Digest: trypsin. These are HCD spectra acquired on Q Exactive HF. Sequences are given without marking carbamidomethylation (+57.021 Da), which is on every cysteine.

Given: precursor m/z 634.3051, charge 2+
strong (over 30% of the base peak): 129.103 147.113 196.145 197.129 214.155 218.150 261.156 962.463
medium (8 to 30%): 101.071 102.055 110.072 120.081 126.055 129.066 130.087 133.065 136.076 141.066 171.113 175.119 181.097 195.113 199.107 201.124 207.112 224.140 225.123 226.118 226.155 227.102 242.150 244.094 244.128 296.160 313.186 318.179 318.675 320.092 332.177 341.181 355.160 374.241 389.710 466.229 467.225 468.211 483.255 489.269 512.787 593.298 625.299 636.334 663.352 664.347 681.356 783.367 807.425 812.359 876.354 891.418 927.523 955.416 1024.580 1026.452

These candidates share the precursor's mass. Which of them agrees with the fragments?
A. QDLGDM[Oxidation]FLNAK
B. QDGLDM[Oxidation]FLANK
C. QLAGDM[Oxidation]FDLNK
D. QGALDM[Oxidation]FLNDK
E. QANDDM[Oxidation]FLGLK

QLAGDM[Oxidation]FDLNK, option C.

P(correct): 0.99
Peak identities:
- 147.113: y(1)
- 261.156: y(2)
- 374.241: y(3)
- 489.269: y(4)
- 636.334: y(5)
- 318.675: y(5)^2
- 783.367: y(6)
- 955.416: y(8)
- 1026.452: y(9)
- 242.150: b(2)
- 313.186: b(3)
- 129.103: y(1)-H2O
- 130.087: y(1)-NH3
- 244.128: y(2)-NH3
- 891.418: y(8)-CH4SO
- 962.463: y(9)-CH4SO
- 224.140: b(2)-H2O
- 225.123: b(2)-NH3
- 296.160: b(3)-NH3
- 467.225: b(5)-H2O
- 468.211: b(5)-NH3
- 876.354: b(8)-H2O
- 101.071: a(1)
- 214.155: a(2)
- 625.299: parent-H2O^2
- 129.066: internal AG
- 244.094: internal AGD
- 320.092: internal GDM[Oxidation]
- 120.081: imm(F)